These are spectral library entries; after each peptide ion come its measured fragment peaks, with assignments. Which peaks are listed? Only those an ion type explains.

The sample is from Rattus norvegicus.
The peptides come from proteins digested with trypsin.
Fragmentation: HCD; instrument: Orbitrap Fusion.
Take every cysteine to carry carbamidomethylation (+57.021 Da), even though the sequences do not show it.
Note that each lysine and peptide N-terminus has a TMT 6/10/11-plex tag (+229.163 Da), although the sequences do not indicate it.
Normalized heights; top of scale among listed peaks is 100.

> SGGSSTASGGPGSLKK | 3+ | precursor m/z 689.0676
230.17 <100.0%> cleaved tag
289.21 <6.2%> a1
317.20 <10.4%> b1
374.23 <8.2%> b2
376.28 <29.4%> y1
431.25 <9.4%> b3
518.28 <15.9%> b4
544.37 <16.2%> y6 2+
572.88 <10.9%> y7 2+
601.39 <8.1%> y8 2+
605.31 <14.9%> b5
644.91 <7.9%> y9 2+
678.36 <9.1%> a6
680.42 <10.3%> y10 2+
706.36 <9.1%> b6
733.54 <6.9%> y2
749.40 <7.8%> a7
774.46 <8.6%> y12 2+
777.40 <14.4%> b7
864.43 <11.6%> b8
921.45 <8.6%> b9
978.47 <15.4%> b10
1087.72 <12.7%> y6
1201.77 <7.0%> y8
Certainty: 99%

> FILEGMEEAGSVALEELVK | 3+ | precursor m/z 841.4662
120.08 <5.6%> F immonium
157.13 <6.4%> int(AL-CO)
185.13 <5.1%> int(AL)
230.17 <38.5%> cleaved tag
231.10 <4.1%> int(EE-CO)
241.08 <12.3%> int(EE-H2O)
243.13 <7.8%> int(LE)
259.09 <24.3%> int(EE)
314.17 <3.3%> int(ALE)
318.11 <3.2%> int(EGM)
349.24 <4.4%> a1
372.18 <6.3%> int(LEE)
376.28 <100.0%> y1
377.24 <13.2%> b1
443.21 <4.6%> int(ALEE)
447.15 <4.9%> int(EGME)
475.34 <67.1%> y2
490.32 <26.4%> b2
588.43 <20.4%> y3
603.41 <22.3%> b3
699.46 <3.4%> y4-H2O
717.47 <17.4%> y4
732.45 <35.1%> b4
789.47 <68.3%> b5
828.50 <3.7%> y5-H2O
846.51 <19.8%> y5
892.52 <10.9%> a6
902.50 <5.2%> b6-H2O
920.51 <45.2%> b6
959.60 <11.2%> y6
1021.56 <3.6%> a7
1030.63 <17.5%> y7
1031.54 <3.1%> b7-H2O
1049.55 <38.2%> b7
1178.59 <16.3%> b8
1249.63 <10.3%> b9
1306.66 <5.0%> b10
1375.68 <12.4%> b11-H2O
1393.68 <4.6%> b11
Certainty: 99%

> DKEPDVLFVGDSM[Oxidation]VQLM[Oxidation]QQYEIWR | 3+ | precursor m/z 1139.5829
120.08 <6.1%> F immonium
136.08 <2.5%> Y immonium
159.09 <3.1%> W immonium
175.12 <9.8%> y1
230.17 <20.8%> cleaved tag
235.07 <2.7%> int(SM[Oxidation])
293.11 <3.3%> int(YE)
344.17 <4.0%> y2-NH3
345.20 <3.4%> b1
361.20 <7.6%> y2
403.16 <3.8%> int(QYE-H2O)
416.25 <5.6%> b3 2+
421.17 <2.3%> int(QYE)
474.28 <6.0%> y3
522.29 <100.0%> b5 2+
571.83 <24.0%> b6 2+
603.32 <3.9%> y4
628.37 <16.3%> b7 2+
699.39 <3.1%> int(KEPD)
701.90 <13.9%> b8 2+
702.45 <2.7%> b2
751.44 <3.9%> b9 2+
766.38 <2.7%> y5
803.50 <6.1%> a3
831.50 <5.4%> b3
837.46 <5.7%> b11 2+
894.44 <2.9%> y6
1005.48 <2.4%> y7-NH3
1006.49 <2.5%> y7-NH3 isotope
1022.50 <4.1%> y7
1043.57 <13.7%> b5
1105.54 <5.1%> y8-CH4SO
1142.65 <2.9%> b6
1218.62 <3.4%> y9-CH4SO
1255.73 <4.9%> b7
1346.69 <2.9%> y10-CH4SO
Certainty: 99%

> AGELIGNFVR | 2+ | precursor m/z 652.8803
120.08 <45.0%> F immonium
158.09 <14.2%> y1-NH3
172.07 <5.9%> int(GN)
175.12 <66.7%> y1
187.07 <7.5%> int(GE)
230.17 <87.4%> cleaved tag
257.16 <13.5%> y2-NH3
273.21 <19.8%> a1
274.19 <9.7%> y2
285.16 <5.9%> int(IGN)
300.16 <9.7%> int(GEL)
301.21 <21.4%> b1
319.14 <13.3%> int(GNF)
358.23 <10.3%> b2
404.23 <13.9%> y3-NH3
421.26 <8.4%> y3
459.28 <19.3%> a3
487.27 <79.6%> b3
518.27 <11.8%> y4-NH3
572.36 <16.4%> a4
575.29 <5.5%> y5-NH3
592.32 <15.8%> y5
600.36 <100.0%> b4
685.45 <9.3%> a5
705.40 <15.5%> y6
713.44 <35.8%> b5
770.46 <41.8%> b6
818.49 <27.6%> y7
856.51 <17.7%> a7
884.50 <76.3%> b7
947.53 <4.9%> y8
1003.58 <16.7%> a8
1004.55 <30.3%> y9
1031.57 <18.2%> b8
Certainty: 99%